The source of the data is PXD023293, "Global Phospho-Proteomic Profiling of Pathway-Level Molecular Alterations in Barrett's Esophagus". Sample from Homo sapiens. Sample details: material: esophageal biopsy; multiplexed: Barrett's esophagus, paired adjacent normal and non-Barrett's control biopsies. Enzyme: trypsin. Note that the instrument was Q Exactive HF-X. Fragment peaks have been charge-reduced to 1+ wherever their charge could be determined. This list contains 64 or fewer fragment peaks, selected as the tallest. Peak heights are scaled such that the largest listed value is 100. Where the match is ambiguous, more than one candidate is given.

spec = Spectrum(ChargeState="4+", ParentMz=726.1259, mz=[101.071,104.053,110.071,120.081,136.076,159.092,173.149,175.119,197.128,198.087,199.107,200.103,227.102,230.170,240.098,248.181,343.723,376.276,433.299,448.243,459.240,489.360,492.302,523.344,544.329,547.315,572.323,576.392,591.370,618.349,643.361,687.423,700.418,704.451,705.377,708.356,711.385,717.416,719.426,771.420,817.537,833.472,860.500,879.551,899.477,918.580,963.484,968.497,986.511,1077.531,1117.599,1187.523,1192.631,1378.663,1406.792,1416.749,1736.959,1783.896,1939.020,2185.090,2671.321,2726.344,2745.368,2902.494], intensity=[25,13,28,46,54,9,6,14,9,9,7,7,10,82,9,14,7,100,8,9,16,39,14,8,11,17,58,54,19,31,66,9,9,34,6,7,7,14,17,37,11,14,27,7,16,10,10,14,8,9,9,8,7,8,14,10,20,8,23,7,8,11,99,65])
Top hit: (+229.16)-DNLAQQSFNMEQANYTIQSLK(+229.16) [99%]
Calculated monoisotopic mass: 2900.4744 Da
Precursor mass error: +0.0 ppm
Explained intensity: 53%
Organism: Homo sapiens
Precursor neutral mass: 2900.474 Da
Order not shown by the fragments: D1-N2, F8-M10, E11-Y15
Interpreted peaks: 101.071 -> imm. Q, 104.053 -> imm. M, 120.081 -> imm. F, 136.076 -> imm. Y, 200.103 -> internal AQ, 230.170 -> whole tag, 343.723 -> y4-H2O++, 376.276 -> y1, 459.240 -> b2, 489.360 -> y2, 544.329 -> a3, 572.323 -> b3, 576.392 -> y3, 643.361 -> b4, 687.423 -> y4-NH3, 704.451 -> y4, 771.420 -> b5, 817.537 -> y5, 899.477 -> b6, 918.580 -> y6, 968.497 -> b7-H2O, 986.511 -> b7, 1378.663 -> b10